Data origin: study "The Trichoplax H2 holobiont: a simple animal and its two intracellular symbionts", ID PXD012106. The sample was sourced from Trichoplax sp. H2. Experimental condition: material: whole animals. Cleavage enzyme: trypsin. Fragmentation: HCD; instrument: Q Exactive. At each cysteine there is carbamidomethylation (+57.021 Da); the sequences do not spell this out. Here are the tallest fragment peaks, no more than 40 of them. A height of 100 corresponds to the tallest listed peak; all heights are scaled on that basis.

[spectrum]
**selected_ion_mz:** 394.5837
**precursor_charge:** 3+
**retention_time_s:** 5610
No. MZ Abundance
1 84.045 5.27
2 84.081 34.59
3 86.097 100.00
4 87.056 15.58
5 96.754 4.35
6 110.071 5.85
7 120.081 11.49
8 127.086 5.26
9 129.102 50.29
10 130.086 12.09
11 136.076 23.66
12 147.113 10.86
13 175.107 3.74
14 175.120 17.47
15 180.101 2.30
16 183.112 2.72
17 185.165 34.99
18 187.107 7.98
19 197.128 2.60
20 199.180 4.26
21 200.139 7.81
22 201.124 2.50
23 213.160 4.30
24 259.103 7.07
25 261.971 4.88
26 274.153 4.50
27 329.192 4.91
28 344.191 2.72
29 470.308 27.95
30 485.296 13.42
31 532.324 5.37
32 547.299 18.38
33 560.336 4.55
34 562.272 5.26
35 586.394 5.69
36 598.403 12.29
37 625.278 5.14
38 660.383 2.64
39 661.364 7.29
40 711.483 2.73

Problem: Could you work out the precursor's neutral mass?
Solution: (m/z − 1.00728) × 3 = 1180.729 Da.

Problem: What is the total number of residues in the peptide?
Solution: The peptide is 11 residues long.

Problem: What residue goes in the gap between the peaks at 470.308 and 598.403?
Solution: Between the peaks lies a gap of 128.095, matching lysine (K), for which the residue mass is 128.095.

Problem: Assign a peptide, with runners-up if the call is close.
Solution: LVGSNIKPVVR 0.99

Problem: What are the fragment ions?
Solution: 84.081 [imm K-17]; 86.097 [imm L/I]; 87.056 [imm N]; 175.120 [y1]; 185.165 [a2]; 197.128 [int. PV]; 213.160 [b2]; 259.103 [int. GSN]; 470.308 [y4]; 485.296 [y9^2]; 598.403 [y5]; 711.483 [y6]

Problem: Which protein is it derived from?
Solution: C2 domain-containing protein (TRIADDRAFT_58489, B3S2U9, Trichoplax adhaerens), residues 197 to 207.

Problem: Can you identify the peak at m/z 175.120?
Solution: The m/z 175.120 peak is y1, meaning the last residue (R), charge 1+.